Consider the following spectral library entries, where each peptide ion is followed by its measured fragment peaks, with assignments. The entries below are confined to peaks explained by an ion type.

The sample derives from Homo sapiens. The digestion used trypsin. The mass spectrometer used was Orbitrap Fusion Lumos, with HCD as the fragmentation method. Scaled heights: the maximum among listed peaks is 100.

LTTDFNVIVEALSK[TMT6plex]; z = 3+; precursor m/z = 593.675
120.080	7 immonium F
173.128	4 internal LS-CO
187.144	6 a2
197.128	3 b2-H2O
201.123	10 internal LS
215.139	5 b2
229.118	10 internal VE
230.170	23 intact tag
262.118	4 internal FN
300.156	3 internal VEA
361.186	4 internal FNV
376.276	37 y1
463.309	100 y2
476.215	5 internal DFNV
576.393	37 y3
578.281	3 b5
647.430	23 y4
674.316	3 b6-H2O
675.306	3 b6-NH3
692.326	7 b6
758.458	6 y5-H2O
773.388	6 b7-H2O
774.371	9 b7-NH3
776.472	20 y5
791.395	19 b7
875.540	14 y6
886.470	4 b8-H2O
887.454	3 b8-NH3
904.480	8 b8
988.626	4 y7
Confidence in the match: almost certain

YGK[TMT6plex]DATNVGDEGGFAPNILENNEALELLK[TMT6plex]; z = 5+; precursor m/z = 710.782
120.080	54 immonium F
136.075	8 immonium Y
184.107	8 internal PN-CO
212.103	55 internal PN
230.170	14 intact tag
243.136	7 internal LE
325.187	24 internal PNI
376.276	100 y1
489.360	85 y2
490.255	6 b7 2+
530.317	5 internal GK[TMT6plex]D
531.281	6 b8-NH3 2+
539.791	9 b8 2+
567.312	6 internal PNILE
568.303	6 b9 2+
578.349	5 b3
602.444	41 y3
625.816	12 b10 2+
693.383	15 b4
731.486	31 y4
738.354	12 b13-H2O 2+
738.849	15 b13-NH3 2+
747.357	22 b13 2+
764.413	9 b5
820.893	6 b14 2+
844.573	6 y5
856.408	7 b15 2+
865.460	11 b6
979.505	15 b7
1078.566	12 b8
Confidence in the match: highly likely

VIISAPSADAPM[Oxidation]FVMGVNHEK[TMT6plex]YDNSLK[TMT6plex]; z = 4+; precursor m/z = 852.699
157.097	13 internal GV
167.082	14 internal PS-H2O
183.113	22 internal IS-H2O
185.092	17 internal PS
185.165	100 a2
201.124	9 internal IS
213.160	72 b2
230.171	27 intact tag
238.119	18 internal SAP-H2O
245.096	21 internal PM[Oxidation]
256.129	11 internal SAP
274.105	9 internal SAD
326.244	10 b3
371.157	54 internal PSAD
376.277	28 y1
392.165	14 internal PM[Oxidation]F
395.266	16 b4-H2O
413.277	9 b4
442.195	28 internal PSADA
466.303	11 b5-H2O
491.233	12 internal PM[Oxidation]FV
663.398	17 y7 2+
690.435	40 y4
727.918	17 y8 2+
796.446	28 y9 2+
805.465	12 y5
828.434	35 y17 3+
903.006	10 y11 2+
931.516	61 y12 2+
968.521	14 y6
988.523	11 y13-NH3 2+
997.033	95 y13 2+
1046.567	43 y14 2+
1120.098	31 y15 2+
1210.145	75 y17-CH4SO 2+
1242.141	20 y17 2+
1242.646	41 y17 2+ 13C
1325.780	9 y7
Confidence in the match: highly likely